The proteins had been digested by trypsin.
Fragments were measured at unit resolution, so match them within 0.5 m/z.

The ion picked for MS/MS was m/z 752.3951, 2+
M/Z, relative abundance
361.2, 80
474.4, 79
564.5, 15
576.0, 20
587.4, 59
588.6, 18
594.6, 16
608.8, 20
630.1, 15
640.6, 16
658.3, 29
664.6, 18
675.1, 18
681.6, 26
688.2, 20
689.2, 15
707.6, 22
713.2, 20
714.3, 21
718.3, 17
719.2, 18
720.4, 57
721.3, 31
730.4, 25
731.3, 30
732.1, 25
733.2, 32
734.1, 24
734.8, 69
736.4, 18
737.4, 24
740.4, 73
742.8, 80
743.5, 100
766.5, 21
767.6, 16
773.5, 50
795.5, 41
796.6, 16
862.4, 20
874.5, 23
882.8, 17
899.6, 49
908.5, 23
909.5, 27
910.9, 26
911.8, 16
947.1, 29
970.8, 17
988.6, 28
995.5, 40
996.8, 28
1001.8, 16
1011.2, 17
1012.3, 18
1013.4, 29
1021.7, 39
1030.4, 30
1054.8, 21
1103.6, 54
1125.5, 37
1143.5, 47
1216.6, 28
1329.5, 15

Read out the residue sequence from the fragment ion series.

A neutral mass of 1502.776 Da follows from the precursor at m/z 752.3951 with charge 2+.

The y ladder begins at 19.018 (water plus a proton) and is read from the C-terminus:
y? 361.2: +342.2 = possibly R + W
y? 474.4: +113.2 = L/I
y? 587.4: +113.0 = L/I
y? 773.5: +186.1 = W
y? 874.5: +101.0 = T
y? 988.6: +114.1 = N
y? 1103.6: +115.0 = D
y? 1216.6: +113.0 = L/I
How far from the last y ion to MH+? 287.2 = possibly M + R, or T + W

b series from the N-terminal end, starting value H+ (1.007):
b? 731.3: +730.3 = residues left unassigned
b? 1030.4: +299.1 = possibly L/I + W
b? 1143.5: +113.1 = L/I
b? 1329.5: +186.0 = possibly W, or A + D, or E + G, or S + V
What remains between the final b ion and the whole peptide (MH+, less water)? 156.3 = R

Reading, N- to C-terminus: [287.2]LDNTWLL[186.0]R (unresolved stretches are given as masses). L = Leu or Ile.

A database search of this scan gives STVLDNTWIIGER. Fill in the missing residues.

STV accounts for the 287.2 gap (calc. 287.148).
GE accounts for the 186.0 gap (calc. 186.064).
Its calculated mass is 1502.773 Da, and the precursor gives 1502.776.

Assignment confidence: confident
Peaks accounted for:
743.5 parent-H2O++
361.2 y3
474.4 y4
587.4 y5
1103.6 y9
773.5 y6
1143.5 b10
1030.4 b9
731.3 b7
988.6 y8
1216.6 y10
874.5 y7
714.3 b7-NH3
608.8 y10++
588.6 y5 M+1
1329.5 b12